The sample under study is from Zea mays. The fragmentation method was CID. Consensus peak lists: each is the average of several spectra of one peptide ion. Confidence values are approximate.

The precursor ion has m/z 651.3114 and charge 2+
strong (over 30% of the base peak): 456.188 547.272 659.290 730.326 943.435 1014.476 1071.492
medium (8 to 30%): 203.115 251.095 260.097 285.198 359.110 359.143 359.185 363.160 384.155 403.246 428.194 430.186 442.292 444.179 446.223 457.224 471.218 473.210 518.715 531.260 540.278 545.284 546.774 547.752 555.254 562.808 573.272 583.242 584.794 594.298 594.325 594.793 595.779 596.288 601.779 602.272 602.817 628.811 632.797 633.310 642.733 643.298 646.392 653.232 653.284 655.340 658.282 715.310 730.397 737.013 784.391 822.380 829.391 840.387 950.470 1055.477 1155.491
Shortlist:
1. VMGANVAGDQPDK	very strong, 99%
Mods: none | Elemental formula: C53H88N16O20S | Bonds covered: 9 of 12 | Residues the ladder does not order: A4-N5, D9-Q10, P11-D12
What each peak is:
359.185  y3
602.272  y5
659.290  y6
730.326  y7
829.391  y8
1014.476  y10
1071.492  y11
601.779  y12++
473.210  b5
943.435  b10
1155.491  b12
456.188  b5-NH3
555.254  b6-NH3
203.115  a2